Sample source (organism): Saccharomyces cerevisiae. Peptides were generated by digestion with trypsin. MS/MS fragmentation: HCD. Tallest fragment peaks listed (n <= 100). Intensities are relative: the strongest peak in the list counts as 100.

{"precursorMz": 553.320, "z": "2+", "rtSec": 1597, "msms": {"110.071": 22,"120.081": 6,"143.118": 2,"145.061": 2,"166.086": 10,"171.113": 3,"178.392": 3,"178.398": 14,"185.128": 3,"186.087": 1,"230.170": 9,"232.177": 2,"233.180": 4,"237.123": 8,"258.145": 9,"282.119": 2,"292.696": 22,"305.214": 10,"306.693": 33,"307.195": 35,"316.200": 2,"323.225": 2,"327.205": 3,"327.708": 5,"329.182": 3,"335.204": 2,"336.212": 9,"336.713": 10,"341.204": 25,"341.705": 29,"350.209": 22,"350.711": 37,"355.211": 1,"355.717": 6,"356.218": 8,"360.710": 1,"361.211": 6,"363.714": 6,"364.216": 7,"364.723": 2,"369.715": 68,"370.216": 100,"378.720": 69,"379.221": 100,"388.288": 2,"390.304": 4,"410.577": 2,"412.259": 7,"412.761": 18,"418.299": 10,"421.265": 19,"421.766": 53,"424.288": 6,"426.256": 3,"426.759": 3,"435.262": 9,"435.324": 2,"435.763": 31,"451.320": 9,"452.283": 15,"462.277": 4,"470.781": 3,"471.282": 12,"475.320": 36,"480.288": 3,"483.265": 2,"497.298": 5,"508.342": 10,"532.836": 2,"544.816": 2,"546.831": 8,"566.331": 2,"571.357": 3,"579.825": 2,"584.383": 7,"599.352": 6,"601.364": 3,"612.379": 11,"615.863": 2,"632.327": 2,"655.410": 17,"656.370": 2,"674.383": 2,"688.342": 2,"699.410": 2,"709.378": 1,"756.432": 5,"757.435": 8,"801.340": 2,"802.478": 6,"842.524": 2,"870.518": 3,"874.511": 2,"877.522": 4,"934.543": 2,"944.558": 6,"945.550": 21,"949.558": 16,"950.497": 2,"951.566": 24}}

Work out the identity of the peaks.
110.071 = imm(H), 120.081 = imm(F), 166.086 = y1, 237.123 = y2, 258.145 = int. SGL, 282.119 = int. GHS, 305.214 = intact tag, 329.182 = int. SGLA, 341.204 = b4-H2O 2+, 350.209 = y3, 369.715 = b5-H2O 2+, 378.720 = b5 2+, 390.304 = a1, 418.299 = b1, 426.256 = b6-H2O 2+, 435.262 = b6 2+, 470.781 = b7 2+, 475.320 = b2, 584.383 = a3, 612.379 = b3, 688.342 = y7, 699.410 = b4, 756.432 = b5

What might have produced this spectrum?
(+304.21)-IGHSGLAF
Conf.: confident, 99%

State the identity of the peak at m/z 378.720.
At m/z 378.720: b5 2+, corresponding to the first 5 residues (IGHSG), charge 2+.

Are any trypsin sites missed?
None.

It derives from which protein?
Large ribosomal subunit protein uL13m (MRPL23, Q12487), residues 5 to 12.

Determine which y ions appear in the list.
y1, y2, y3 and y7.